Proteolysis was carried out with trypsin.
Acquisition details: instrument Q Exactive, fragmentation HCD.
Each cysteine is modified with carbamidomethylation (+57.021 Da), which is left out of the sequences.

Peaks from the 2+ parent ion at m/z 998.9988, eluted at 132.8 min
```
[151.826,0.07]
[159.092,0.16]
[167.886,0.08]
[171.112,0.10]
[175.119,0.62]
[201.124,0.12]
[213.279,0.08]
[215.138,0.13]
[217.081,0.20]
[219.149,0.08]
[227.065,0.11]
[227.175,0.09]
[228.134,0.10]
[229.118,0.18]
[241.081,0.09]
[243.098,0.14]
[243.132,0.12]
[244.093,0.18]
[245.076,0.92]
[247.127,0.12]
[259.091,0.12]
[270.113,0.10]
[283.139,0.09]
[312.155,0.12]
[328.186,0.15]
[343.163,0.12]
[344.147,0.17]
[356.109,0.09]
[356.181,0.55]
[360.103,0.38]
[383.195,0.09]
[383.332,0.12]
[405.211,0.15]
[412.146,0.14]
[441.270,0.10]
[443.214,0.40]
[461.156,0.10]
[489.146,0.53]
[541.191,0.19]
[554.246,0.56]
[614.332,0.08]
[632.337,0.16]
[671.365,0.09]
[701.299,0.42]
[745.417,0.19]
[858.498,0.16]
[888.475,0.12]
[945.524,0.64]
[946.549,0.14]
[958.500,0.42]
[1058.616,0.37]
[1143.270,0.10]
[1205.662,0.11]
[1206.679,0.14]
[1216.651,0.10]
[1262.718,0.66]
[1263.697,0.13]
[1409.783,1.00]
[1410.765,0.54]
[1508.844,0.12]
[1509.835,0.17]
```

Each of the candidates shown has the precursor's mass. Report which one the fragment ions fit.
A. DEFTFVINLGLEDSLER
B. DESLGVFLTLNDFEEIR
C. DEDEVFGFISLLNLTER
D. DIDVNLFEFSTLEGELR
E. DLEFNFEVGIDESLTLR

Candidate C, DEDEVFGFISLLNLTER. Matches among the b and y ions: 2 for A, 2 for B, 13 for C, 4 for D and 2 for E.

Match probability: 99%
Fragment matches: 175.119 [y1], 201.124 [IS internal], 215.138 [LT internal], 217.081 [a2], 227.065 [b2-H2O], 227.175 [LL internal], 228.134 [LN internal], 229.118 [EV internal], 245.076 [b2], 344.147 [DEV internal], 360.103 [b3], 405.211 [y3], 489.146 [b4], 614.332 [y5-H2O], 632.337 [y5], 745.417 [y6], 858.498 [y7], 945.524 [y8], 1058.616 [y9], 1262.718 [y11], 1409.783 [y12], 1508.844 [y13]